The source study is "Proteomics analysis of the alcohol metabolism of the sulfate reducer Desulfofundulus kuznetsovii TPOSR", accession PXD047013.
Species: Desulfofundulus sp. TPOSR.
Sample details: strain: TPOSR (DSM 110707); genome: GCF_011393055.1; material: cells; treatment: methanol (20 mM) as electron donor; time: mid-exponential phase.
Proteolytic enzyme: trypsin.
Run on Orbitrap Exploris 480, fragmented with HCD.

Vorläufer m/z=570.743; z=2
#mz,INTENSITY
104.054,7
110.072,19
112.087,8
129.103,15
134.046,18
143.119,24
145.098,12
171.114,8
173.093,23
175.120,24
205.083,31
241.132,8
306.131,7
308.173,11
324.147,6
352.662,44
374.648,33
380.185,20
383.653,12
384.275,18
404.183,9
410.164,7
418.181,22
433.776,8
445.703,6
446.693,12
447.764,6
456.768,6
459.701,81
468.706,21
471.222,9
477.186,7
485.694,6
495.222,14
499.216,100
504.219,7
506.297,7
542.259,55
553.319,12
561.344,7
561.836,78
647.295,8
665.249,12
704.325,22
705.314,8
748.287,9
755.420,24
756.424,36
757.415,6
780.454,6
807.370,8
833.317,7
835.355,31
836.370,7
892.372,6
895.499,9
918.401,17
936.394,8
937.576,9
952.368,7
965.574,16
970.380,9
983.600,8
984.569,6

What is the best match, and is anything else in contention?
AVHSHDGMTAD
Estimated confidence: confident
Could also be: n/a

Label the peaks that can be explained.
134.046 → y1
205.083 → y2
306.131 → y3
833.317 → y8
970.380 → y9
485.694 → y9²⁺
171.114 → b2
308.173 → b3
647.295 → b6
324.147 → b6²⁺
704.325 → b7
352.662 → b7²⁺
835.355 → b8
418.181 → b8²⁺
936.394 → b9
468.706 → b9²⁺
504.219 → b10²⁺
952.368 → y9-H2O
918.401 → b9-H2O
459.701 → b9-H2O²⁺
495.222 → b10-H2O²⁺
143.119 → a2
477.186 → internal HSHD
104.054 → immonium M
110.072 → immonium H

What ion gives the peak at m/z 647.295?
m/z 647.295 is identified as b6, representing the first 6 residues (AVHSHD), charge 1+.